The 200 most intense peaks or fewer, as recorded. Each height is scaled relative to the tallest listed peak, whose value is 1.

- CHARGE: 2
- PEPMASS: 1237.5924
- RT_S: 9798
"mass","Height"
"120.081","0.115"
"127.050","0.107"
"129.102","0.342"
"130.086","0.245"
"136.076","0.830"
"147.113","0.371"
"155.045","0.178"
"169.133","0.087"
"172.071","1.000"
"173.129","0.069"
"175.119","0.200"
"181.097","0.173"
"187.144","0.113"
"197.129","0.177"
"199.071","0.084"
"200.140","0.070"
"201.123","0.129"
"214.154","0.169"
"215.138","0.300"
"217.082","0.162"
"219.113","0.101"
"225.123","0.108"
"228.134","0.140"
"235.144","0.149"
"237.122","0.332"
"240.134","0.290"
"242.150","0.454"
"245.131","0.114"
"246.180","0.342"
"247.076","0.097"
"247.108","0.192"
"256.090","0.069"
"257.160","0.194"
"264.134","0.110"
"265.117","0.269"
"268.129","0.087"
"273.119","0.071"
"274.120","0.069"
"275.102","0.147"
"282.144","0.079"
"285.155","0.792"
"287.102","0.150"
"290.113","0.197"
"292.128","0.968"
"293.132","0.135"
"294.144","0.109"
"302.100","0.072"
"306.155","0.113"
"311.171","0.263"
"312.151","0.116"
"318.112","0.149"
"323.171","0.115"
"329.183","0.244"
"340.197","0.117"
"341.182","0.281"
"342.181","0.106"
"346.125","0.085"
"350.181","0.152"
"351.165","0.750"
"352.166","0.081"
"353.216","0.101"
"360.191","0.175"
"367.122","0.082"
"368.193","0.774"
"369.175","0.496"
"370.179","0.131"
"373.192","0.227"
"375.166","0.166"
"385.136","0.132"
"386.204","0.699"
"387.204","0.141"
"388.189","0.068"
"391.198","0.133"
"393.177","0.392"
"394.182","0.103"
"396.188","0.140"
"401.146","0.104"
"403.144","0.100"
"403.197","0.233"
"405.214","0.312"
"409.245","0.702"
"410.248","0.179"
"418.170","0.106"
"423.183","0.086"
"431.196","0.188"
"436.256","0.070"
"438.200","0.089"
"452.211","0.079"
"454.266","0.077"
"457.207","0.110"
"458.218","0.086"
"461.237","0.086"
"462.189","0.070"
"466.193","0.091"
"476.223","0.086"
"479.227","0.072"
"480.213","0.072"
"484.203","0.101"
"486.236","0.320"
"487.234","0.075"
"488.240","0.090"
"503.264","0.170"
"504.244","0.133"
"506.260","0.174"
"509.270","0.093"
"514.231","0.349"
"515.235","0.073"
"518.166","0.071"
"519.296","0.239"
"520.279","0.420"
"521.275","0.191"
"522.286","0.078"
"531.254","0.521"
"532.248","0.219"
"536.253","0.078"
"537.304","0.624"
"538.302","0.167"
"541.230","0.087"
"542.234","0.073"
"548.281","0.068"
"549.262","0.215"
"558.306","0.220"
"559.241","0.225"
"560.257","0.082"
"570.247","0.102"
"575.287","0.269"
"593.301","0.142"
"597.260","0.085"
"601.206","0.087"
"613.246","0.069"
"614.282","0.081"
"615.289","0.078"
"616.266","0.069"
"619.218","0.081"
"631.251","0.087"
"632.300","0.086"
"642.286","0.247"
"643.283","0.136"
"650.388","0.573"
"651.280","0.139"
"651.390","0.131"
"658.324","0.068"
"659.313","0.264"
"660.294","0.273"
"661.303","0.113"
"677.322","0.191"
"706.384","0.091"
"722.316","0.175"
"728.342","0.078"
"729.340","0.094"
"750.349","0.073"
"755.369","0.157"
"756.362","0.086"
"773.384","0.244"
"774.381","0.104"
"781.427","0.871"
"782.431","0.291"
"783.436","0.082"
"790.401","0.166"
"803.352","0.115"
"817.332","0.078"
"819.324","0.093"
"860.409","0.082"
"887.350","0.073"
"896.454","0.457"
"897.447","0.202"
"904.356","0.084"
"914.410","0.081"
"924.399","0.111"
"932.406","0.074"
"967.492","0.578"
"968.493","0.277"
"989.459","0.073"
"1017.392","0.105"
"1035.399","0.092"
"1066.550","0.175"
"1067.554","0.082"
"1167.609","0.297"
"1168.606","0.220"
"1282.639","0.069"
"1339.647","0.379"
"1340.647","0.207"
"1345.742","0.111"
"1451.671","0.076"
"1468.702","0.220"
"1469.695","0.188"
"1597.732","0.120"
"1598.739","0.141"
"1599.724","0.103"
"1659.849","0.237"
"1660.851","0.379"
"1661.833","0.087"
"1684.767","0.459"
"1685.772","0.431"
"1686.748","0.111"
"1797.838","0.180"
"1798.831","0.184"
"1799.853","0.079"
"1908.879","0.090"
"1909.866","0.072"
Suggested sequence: GNLTYQLSEEGDTVADMLQYVK
Confidence: 0.99
Theoretical neutral mass: 2473.1683 Da; Matched intensity: 64%; Cleavages seen: 20 of 21; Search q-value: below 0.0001; Protein's organism: Proteus mirabilis; Observed mass: 2473.170 Da; Order not fixed by the main ion series: G1-N2
Peak labels: 129.102 [y(1)-H2O]; 130.086 [y(1)-NH3]; 136.076 [imm. Y]; 147.113 [y(1)]; 155.045 [b(2)-NH3]; 172.071 [b(2)]; 173.129 [int(LS-CO)]; 187.144 [int(LT-CO)]; 197.129 [int(LT-H2O)]; 199.071 [int(SE-H2O)]; 200.140 [int(NL-CO)]; 201.123 [int(LS)]; 214.154 [int(QL-CO)]; 215.138 [int(LT)]; 217.082 [int(SE)]; 228.134 [int(NL)]; 237.122 [int(TY-CO)]; 242.150 [int(QL)]; 245.131 [int(ML)]; 246.180 [y(2)]; 247.076 [int(DM)]; 247.108 [int(TY-H2O)]; 257.160 [a(3)]; 264.134 [int(YQ-CO)]; 265.117 [int(TY)]; 268.129 [b(3)-NH3]; 285.155 [b(3)]; 292.128 [int(YQ)]; 293.132 [int(YQ) M+1]; 302.100 [int(EGD)]; 311.171 [int(NLT-H2O)]; 318.112 [int(ADM)]; 329.183 [int(NLT)]; 346.125 [int(SEE)]; 368.193 [b(4)-H2O]; 369.175 [b(4)-NH3]; 370.179 [b(4)-NH3 M+1]; 373.192 [int(MLQ)]; 375.166 [int(TYQ-H2O)]; 386.204 [b(4)]; 387.204 [b(4) M+1]; 391.198 [int(QYV)]; 393.177 [int(TYQ)]; 394.182 [int(TYQ) M+1]; 403.144 [int(SEEG)]; 405.214 [int(YQL)]; 409.245 [y(3)]; 410.248 [y(3) M+1]; 431.196 [int(ADML)]; 506.260 [int(LTYQ)]; 520.279 [y(4)-NH3]; 521.275 [a(5)]; 531.254 [b(5)-H2O]; 532.248 [b(5)-NH3]; 536.253 [int(MLQY)]; 537.304 [y(4)]; 549.262 [b(5)]; 650.388 [y(5)]; 651.390 [y(5) M+1]; 659.313 [b(6)-H2O]; 660.294 [b(6)-NH3]; 661.303 [b(6)-NH3 M+1]; 677.322 [b(6)]; 773.384 [b(7)-NH3]; 774.381 [b(7)-NH3 M+1]; 781.427 [y(6)]; 782.431 [y(6) M+1]; 783.436 [y(6) M+2]; 790.401 [b(7)]; 860.409 [b(8)-NH3]; 896.454 [y(7)]; 967.492 [y(8)]; 968.493 [y(8) M+1]; 989.459 [b(9)-NH3]; 1066.550 [y(9)]; 1067.554 [y(9) M+1]; 1167.609 [y(10)]; 1168.606 [y(10) M+1]; 1282.639 [y(11)]; 1339.647 [y(12)]; 1340.647 [y(12) M+1]; 1451.671 [y(13)-NH3]; 1468.702 [y(13)]; 1469.695 [y(13) M+1]; 1597.732 [y(14)]; 1598.739 [y(14) M+1]; 1684.767 [y(15)]; 1685.772 [y(15) M+1]; 1797.838 [y(16)]; 1798.831 [y(16) M+1]; 1908.879 [y(17)-NH3]; 1909.866 [y(17)-NH3 M+1]

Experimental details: The study covers Candida albicans and Proteus mirabilis HI4320. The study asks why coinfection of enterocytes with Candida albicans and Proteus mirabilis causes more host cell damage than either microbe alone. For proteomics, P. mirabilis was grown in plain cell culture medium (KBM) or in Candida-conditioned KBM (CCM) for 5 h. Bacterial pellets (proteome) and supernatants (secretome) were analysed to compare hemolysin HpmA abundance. Pellets were bead-beaten in SDS lysis buffer; supernatants were concentrated on C4 SPE. Proteins were reduced, alkylated, acetone-precipitated and digested with trypsin/LysC. Nano-LC on a 50 cm C18 column, positive ESI, Q Exactive HF data-dependent Top15 HCD, label-free. Experimental condition: strain: HI4320; medium: KBM cell culture medium; treatment: none (unconditioned medium); time: 5 h. Enzymatic digestion was performed using trypsin. Measured on Q Exactive HF.